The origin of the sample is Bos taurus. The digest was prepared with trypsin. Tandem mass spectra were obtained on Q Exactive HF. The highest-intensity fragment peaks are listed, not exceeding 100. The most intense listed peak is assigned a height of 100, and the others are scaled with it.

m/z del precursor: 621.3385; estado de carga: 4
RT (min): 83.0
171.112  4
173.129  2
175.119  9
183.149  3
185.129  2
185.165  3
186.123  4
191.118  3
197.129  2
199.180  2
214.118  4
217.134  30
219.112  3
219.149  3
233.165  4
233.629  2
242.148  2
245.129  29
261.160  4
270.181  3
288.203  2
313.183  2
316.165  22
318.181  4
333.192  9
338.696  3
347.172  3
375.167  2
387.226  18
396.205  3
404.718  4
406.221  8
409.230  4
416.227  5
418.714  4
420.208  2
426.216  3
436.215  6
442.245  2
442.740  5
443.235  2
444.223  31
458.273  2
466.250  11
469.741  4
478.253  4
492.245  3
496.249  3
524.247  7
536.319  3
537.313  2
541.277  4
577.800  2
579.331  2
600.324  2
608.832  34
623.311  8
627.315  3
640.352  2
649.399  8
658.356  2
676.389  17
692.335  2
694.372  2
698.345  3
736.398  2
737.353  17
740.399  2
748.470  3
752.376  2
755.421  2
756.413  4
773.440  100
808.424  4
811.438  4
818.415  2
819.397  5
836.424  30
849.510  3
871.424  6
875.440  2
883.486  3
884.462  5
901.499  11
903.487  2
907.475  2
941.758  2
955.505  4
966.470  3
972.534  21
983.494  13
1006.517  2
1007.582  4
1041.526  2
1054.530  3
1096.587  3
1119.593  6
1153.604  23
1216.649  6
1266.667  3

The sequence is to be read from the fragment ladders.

Precursor (4+) at m/z 621.3385: neutral mass 2481.325 Da.

y ions, from the C-terminus, starting at water plus a proton (19.018):
y1 175.119: +156.101 = R
y3 409.230: +234.111 = a gap that could be A + Y, or F + S, or H + P
y4 466.250: +57.020 = G
y5 579.331: +113.081 = L/I
y6 676.389: +97.058 = P
y7 773.440: +97.051 = P
y8 901.499: +128.059 = Q
y9 972.534: +71.035 = A
y10 1119.593: +147.059 = F
y11 1216.649: +97.056 = P
End of the y ladder to MH+: 1265.68 = an unread stretch

b series (read from the N-terminus; start 1.007, a proton):
b? 524.247: +523.240 = an unread stretch
b? 623.311: +99.064 = V
b? 737.353: +114.042 = N
b? 836.424: +99.071 = V
b? 983.494: +147.070 = F
b? 1096.587: +113.093 = L/I
b? 1153.604: +57.017 = G

The complement of y 1216.649 lies 113.09 from b 1153.604: L/I

Together the steps give <gap 523.240>VNVFLGLPFAQPPLG<gap 234.111>R, with each open stretch written as its mass. Leu and Ile weigh the same, so both are written L.

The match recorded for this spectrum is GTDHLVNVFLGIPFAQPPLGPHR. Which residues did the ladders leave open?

The gap of 523.240 is GTDHL, calculated 523.239.
The gap of 234.111 is PH, calculated 234.112.
Calculated mass 2481.328 Da; observed 2481.325 Da.

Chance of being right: 0.99
Matched peaks: y1 (175.119), y3 (409.230), y4 (466.250), y4 2+ (233.629), y5 (579.331), y6 (676.389), y6 2+ (338.696), y7 (773.440), y7 2+ (387.226), y8 (901.499), y9 (972.534), y10 (1119.593), y11 (1216.649), y11 2+ (608.832), y11 3+ (406.221), b5 (524.247), b6 (623.311), b7 (737.353), b8 (836.424), b8 2+ (418.714), b9 (983.494), b9 2+ (492.245), b10 (1096.587), b11 (1153.604), b12 (1266.667), y7-NH3 (756.413), y8-NH3 (884.462), y8-NH3 2+ (442.740), y9-NH3 (955.505), y9-NH3 2+ (478.253), y11-NH3 2+ (600.324), b8-H2O (818.415), b8-NH3 (819.397), b9-NH3 (966.470), a5 (496.249), a8 (808.424), LG internal (171.112), VN-CO internal (186.123), FA-CO internal (191.118), VN internal (214.118), PF-CO internal (217.134), FA internal (219.112), FL-CO internal (233.165), PF internal (245.129), FL internal (261.160), VNV internal (313.183), PFA internal (316.165), FLG internal (318.181), FAQ internal (347.172), PFAQ internal (444.223), PFAQP internal (541.277)